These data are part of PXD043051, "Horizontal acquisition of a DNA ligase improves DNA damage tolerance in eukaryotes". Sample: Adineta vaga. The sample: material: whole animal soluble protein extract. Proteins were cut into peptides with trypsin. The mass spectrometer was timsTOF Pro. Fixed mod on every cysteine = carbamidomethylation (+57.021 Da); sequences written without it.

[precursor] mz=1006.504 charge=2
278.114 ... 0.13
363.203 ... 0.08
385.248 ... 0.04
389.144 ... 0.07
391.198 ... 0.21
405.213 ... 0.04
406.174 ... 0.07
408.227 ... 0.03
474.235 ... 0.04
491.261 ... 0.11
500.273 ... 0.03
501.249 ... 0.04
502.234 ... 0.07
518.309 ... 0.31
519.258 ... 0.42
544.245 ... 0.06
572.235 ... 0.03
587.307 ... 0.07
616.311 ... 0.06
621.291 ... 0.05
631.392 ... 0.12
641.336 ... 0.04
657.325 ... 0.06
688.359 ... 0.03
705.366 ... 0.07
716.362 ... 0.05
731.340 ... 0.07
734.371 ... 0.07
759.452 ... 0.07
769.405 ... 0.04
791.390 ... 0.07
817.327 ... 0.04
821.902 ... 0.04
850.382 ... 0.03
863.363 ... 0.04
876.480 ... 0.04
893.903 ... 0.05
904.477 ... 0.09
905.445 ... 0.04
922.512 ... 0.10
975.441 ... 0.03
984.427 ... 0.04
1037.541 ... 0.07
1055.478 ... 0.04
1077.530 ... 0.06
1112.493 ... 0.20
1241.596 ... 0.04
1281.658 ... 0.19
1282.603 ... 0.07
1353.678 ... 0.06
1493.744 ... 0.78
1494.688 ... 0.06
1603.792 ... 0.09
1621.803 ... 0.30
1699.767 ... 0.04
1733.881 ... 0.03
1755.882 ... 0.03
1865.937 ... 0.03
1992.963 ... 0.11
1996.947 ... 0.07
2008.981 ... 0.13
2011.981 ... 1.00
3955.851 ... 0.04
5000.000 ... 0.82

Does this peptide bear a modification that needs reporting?
No, nothing to report.

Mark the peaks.
2011.981  precursor
1493.744  y12
519.258  b5
518.309  y4
1621.803  y13
391.198  b4
1281.658  y10
278.114  b3
631.392  y5
491.261  a5
922.512  y7
1603.792  y13-H2O
363.203  a4
759.452  y6
731.340  b7
1037.541  y8
502.234  b5-NH3
616.311  b6
1494.688  b13
501.249  b5-H2O
641.336  y10++
405.213  int YLQ
572.235  int PDPFD

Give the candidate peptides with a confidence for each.
  GGYLQPDPFDYQLPFVR	very high
Likely also present: WEDLILYATEAGFTQPR (2+, m/z 1005.51): b5 657.325, y6 705.366, y8 905.445, y10 1077.530, y12 1353.678